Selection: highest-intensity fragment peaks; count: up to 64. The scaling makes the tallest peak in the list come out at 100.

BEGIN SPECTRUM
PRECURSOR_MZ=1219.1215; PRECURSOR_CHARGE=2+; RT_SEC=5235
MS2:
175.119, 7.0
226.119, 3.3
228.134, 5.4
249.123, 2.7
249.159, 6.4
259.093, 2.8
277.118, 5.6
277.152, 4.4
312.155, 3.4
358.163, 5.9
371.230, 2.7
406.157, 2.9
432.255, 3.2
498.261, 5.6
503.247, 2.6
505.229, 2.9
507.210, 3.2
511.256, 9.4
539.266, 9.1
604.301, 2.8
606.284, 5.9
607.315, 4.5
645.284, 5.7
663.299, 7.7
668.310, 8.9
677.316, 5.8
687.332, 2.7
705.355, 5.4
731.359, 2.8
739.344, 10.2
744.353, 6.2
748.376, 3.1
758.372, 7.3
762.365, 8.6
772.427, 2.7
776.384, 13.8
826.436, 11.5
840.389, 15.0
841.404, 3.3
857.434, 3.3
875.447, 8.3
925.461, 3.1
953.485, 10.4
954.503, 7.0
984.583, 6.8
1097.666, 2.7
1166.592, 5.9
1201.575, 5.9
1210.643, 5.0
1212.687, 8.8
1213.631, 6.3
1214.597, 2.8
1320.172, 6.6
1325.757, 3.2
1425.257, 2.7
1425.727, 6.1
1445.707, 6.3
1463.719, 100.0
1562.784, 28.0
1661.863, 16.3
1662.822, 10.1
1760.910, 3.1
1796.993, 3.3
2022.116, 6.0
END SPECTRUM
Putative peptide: GITFEEVVVPAENVLTAEGMGFK (0.90)
PTMs: none
Calculated monoisotopic mass: 2436.2247 Da
Share of listed intensity explained: 57%
Bond coverage: 10 of 22
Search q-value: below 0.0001
Protein match: Medium-chain specific acyl-CoA dehydrogenase, mitochondrial (DPMN_179568, A0A9D4IKW3)
Position in protein: 251-273
Protein's organism: Dreissena polymorpha
Stretches of unproven order: G1-E6, P10-E12, N13-V14, G19-K23
Fragment assignments:
- 1463.719: y14
- 1562.784: y15
- 1661.863: y16
- 840.389: y8
- 776.384: b7
- 953.485: y9
- 739.344: y7
- 539.266: y5
- 668.310: y6
- 875.447: b8
- 758.372: b7-H2O
- 1445.707: y14-H2O
- 358.163: int EEV
- 1166.592: y11
- 677.316: b6
- 277.118: int FE
- 277.152: y2-NH3
- 857.434: b8-H2O
- 507.210: int TFEE
- 1760.910: y17
- 505.229: int FEEV
- 259.093: int EE
- 249.123: int TF

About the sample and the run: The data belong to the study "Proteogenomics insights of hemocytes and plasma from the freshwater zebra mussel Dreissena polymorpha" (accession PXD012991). organism=Dreissena polymorpha. Digestion protease: trypsin. Data acquired on Q Exactive.